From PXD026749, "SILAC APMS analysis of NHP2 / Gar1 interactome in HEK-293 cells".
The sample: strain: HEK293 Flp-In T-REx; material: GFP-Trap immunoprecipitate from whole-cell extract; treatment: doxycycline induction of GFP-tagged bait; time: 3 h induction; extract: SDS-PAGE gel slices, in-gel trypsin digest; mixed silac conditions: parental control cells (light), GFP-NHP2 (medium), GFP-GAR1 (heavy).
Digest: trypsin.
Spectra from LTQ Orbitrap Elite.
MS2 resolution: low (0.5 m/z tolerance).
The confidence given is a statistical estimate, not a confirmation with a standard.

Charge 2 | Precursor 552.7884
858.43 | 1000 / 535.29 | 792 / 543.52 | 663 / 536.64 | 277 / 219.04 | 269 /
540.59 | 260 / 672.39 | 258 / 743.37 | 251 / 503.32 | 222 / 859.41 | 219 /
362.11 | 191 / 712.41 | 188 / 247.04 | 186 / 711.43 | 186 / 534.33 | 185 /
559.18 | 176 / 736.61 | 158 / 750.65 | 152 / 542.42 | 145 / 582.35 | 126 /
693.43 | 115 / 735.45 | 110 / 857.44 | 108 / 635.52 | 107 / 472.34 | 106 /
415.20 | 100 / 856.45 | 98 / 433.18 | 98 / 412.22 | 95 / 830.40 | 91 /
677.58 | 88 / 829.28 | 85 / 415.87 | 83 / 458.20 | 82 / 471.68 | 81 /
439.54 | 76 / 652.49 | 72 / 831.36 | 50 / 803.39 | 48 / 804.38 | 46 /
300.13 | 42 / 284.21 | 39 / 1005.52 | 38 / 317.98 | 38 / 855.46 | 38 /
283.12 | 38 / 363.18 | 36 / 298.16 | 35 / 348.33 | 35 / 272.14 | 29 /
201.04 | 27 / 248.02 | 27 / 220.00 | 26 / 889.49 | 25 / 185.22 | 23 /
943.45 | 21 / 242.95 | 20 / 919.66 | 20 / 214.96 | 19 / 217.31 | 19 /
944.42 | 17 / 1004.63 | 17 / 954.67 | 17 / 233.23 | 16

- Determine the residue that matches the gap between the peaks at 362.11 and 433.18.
  The two peaks differ by 71.07; this matches alanine (A), residue mass 71.04.

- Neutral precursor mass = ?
  The expression (m/z − 1.00728) × 2 evaluates to 1103.562 Da.

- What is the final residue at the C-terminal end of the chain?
  Lysine, written K.

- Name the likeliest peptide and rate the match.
  VFDAIM[+15.9949]NFK[+4.0251] - firm, 99%

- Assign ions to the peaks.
  a2 (219.04), b2 (247.04), y2 (298.16), b3 (362.11), b3 13C (363.18), y3 (412.22), b4-H2O (415.20), b4 (433.18), y8^2+ (503.32), precursor-H2O^2+ (543.52), y4 (559.18), y5 (672.39), b6 (693.43), y6 (743.37), y7 (858.43), y7 13C (859.41), y8 (1005.52)

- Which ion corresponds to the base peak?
  Peak m/z 858.43 -> y7: the last 7 residues (DAIMNFK), charge 1+.

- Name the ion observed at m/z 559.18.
  m/z 559.18 represents y4, namely the last 4 residues (MNFK), charge 1+.

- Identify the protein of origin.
  Elongation factor 2 (EEF2, P13639), residues 300 to 308.